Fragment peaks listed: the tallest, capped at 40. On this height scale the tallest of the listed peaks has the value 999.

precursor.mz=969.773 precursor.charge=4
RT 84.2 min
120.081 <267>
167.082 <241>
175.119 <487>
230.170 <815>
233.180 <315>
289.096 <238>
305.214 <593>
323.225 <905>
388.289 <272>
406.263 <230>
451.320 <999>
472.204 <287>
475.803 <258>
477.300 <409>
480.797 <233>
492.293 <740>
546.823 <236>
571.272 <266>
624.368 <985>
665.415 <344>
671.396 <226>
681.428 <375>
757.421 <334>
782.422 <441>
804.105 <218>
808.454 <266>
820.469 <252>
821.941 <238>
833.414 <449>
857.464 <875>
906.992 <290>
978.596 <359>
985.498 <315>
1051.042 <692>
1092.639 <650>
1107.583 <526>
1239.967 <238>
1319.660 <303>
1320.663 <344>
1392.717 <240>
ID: K(tmtpro)TFPTVNPSTGEVIC(cam)QVAEGDK(tmtpro)EDVDK(tmtpro) (98%)
Modified residues: a TMTpro tag on K1, carbamidomethylation on C15, a TMTpro tag on K22 and a TMTpro tag on K27; Elemental formula: C150[13C]21H278N36[15N]6O56S; Calculated monoisotopic mass: 3875.0444 Da; Matched intensity: 52%; Backbone bonds with an ion: 13 of 26; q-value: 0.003; Protein: Aldehyde dehydrogenase, mitochondrial (ALDH2, P05091); Taxon: Homo sapiens; Neutral mass: 3875.063 Da
Assignments:
| m/z | ion |
|---|---|
| 451.320 | y1+ |
| 665.415 | y3+ |
| 671.396 | y6++ |
| 757.421 | y8++ |
| 821.941 | y9++ |
| 857.464 | y10++ |
| 906.992 | y11++ |
| 1051.042 | y13++ |
| 1107.583 | y14++ |
| 1392.717 | y20++ |
| 681.428 | b3+ |
| 978.596 | b6+ |
| 1092.639 | b7+ |
| 546.823 | b7++ |
| 782.422 | b12++ |
| 480.797 | b6-H2O++ |
| 289.096 | internal C(cam)Q |
| 472.204 | internal PSTGE |
| 571.272 | internal PSTGEV |
| 120.081 | immonium F |
| 305.214 | intact tag |

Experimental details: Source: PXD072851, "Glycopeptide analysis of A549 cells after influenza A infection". The sample: organism: Homo sapiens; influenza A virus; strain: A549; material: cells; fraction: F13. Proteins were proteolysed with trypsin. How were the ions fragmented? By HCD.